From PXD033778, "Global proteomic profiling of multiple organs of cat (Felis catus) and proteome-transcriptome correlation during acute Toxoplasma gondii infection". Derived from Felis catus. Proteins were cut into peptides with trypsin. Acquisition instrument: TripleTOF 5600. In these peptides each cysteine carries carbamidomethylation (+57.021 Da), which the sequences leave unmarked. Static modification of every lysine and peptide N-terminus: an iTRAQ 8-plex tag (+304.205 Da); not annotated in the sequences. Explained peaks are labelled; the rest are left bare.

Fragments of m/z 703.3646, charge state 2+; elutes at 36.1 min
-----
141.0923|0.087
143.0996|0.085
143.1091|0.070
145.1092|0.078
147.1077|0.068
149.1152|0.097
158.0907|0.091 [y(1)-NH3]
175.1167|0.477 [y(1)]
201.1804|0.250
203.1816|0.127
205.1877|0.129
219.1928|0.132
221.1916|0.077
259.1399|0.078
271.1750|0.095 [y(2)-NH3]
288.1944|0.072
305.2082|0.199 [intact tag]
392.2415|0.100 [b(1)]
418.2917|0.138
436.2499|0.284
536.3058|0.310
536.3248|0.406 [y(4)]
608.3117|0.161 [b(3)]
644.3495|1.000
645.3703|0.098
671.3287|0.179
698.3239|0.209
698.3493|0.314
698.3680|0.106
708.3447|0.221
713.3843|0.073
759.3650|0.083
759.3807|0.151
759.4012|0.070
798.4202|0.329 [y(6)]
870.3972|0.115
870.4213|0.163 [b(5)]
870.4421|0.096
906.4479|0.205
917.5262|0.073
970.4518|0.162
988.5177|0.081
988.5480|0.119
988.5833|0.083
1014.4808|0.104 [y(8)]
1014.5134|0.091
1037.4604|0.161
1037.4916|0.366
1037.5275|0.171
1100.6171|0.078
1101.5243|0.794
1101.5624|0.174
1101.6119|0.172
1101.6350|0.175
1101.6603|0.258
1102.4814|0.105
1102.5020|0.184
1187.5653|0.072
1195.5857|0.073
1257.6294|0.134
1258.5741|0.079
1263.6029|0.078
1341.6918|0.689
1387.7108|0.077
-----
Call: STDFDTFLR
Confidence: 98%
Modifications: only the fixed ones | Formula: C56[13C]7H96N15[15N]O20 | Theoretical neutral mass: 1404.7192 Da | Mass error: -3.2 ppm | Taxon: Felis catus | Neutral mass: 1404.715 Da